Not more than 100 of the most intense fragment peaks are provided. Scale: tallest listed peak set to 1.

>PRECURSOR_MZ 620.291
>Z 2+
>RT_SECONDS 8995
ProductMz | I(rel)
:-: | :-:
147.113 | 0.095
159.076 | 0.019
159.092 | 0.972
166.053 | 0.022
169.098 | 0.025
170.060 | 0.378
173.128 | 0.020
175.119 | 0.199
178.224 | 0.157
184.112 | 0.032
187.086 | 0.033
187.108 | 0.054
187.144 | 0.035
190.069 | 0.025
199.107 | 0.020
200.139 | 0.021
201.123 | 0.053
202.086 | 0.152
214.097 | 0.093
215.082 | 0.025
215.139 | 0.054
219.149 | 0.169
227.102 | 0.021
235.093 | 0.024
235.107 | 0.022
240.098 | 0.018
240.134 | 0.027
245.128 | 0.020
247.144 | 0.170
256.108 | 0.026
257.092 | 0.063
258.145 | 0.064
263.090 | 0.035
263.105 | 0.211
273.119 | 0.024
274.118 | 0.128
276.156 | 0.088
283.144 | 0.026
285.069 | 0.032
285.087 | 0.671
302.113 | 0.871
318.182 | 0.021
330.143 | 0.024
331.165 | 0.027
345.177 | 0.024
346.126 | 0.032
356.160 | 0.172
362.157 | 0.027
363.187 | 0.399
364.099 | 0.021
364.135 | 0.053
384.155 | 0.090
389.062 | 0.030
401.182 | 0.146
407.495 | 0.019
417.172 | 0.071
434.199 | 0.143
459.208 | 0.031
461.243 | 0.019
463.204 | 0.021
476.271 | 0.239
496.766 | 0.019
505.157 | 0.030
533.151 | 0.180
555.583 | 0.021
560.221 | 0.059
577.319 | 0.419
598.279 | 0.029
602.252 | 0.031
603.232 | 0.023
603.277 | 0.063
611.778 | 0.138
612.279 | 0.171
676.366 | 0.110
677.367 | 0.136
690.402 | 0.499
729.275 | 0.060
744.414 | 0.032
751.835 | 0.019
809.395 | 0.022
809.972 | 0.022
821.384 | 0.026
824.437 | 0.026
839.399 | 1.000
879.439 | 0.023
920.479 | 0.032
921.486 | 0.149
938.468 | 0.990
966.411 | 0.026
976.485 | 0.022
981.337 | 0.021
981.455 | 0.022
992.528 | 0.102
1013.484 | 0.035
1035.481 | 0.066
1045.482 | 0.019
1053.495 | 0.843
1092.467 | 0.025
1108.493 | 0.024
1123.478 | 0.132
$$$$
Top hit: WDVC[Methylthio]LTLSEK [0.99]
PTMs: methylthio (MMTS) blocking on C4
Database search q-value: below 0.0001
Protein: DNA topoisomerase 2-beta (Top2b, Q64511)
Protein positions: 306-315
Species: Mus musculus
Stretches of unproven order: none
Marked peaks: y1 at 147.113 | imm(W) at 159.092 | internal LS-CO at 173.128 | internal LT-CO at 187.144 | internal LS at 201.123 | internal LT at 215.139 | internal C[Methylthio]L-CO at 235.093 | y2-H2O at 258.145 | internal C[Methylthio]L at 263.090 | a2 at 274.118 | y2 at 276.156 | b2 at 302.113 | y3-H2O at 345.177 | internal C[Methylthio]LT-H2O at 346.126 | internal VC[Methylthio]L at 362.157 | y3 at 363.187 | internal DVC[Methylthio] at 364.099 | internal C[Methylthio]LT at 364.135 | b3 at 401.182 | internal VC[Methylthio]LT at 463.204 | y4 at 476.271 | y5 at 577.319 | parent-NH3++ at 611.778 | parent-NH3++ iso1 at 612.279 | y6 at 690.402 | y7-H2O at 821.384 | y7 at 839.399 | y8 at 938.468 | y9-H2O at 1035.481 | y9 at 1053.495

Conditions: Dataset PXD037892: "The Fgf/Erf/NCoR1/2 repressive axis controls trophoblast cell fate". The analysed material came from Mus musculus. The sample: strain: TSGFP trophoblast stem cell line; material: trophoblast stem cells; genotype: Tbl1x-3xFlag overexpression; treatment: PD0325901; dose: 3 µM; extract: anti-FLAG co-immunoprecipitation of nuclear extract, on-bead digest; method: Orbitrap Fusion Lumos. The protein sample was treated with trypsin for digestion. How were the ions fragmented? By HCD.